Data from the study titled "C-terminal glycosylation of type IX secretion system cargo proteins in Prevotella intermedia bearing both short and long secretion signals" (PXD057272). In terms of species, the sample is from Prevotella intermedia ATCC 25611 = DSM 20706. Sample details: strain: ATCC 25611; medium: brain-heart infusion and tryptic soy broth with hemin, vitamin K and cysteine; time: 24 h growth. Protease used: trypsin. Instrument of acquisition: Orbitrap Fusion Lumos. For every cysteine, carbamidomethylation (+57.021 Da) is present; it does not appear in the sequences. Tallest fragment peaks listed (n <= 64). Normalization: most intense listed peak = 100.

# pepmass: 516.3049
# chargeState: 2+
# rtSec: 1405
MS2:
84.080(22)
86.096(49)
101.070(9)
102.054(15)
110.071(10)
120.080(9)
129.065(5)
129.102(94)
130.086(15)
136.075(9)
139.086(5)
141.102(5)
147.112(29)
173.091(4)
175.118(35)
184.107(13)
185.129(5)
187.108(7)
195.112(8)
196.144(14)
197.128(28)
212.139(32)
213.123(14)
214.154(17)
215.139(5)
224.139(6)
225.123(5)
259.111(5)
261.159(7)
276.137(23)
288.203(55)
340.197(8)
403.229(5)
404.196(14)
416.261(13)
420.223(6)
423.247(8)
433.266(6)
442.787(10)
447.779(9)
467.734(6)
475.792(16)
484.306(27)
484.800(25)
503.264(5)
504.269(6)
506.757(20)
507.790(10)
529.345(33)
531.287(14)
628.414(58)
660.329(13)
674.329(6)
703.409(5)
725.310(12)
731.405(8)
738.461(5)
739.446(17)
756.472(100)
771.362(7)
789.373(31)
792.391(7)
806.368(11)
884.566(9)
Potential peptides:
- M[Oxidation]KQVLQIR (50%)
- M[Oxidation]KQVIQIR (50%)
Neutral mass: 1030.595 Da
Assigned peaks, taking the likeliest candidate: immonium K-NH3 84.080; immonium L/I 86.096; immonium Q 101.070; y(1) 175.118; b(2)-CH4SO 212.139; b(2)-NH3 259.111; b(2) 276.137; y(2) 288.203; b(3)-CH4SO 340.197; b(3) 404.196; y(3) 416.261; y(7)²⁺ 442.787; parent-CH4SO²⁺ 484.306; b(4) 503.264; parent-NH3²⁺ 507.790; y(4) 529.345; y(5) 628.414; y(6)-NH3 739.446; y(6) 756.472; y(7) 884.566
Probably co-isolated: QIEEQDIR (2+, m/z 515.76): y(3) 403.229; y(4) 531.287; y(5) 660.329; y(6) 789.373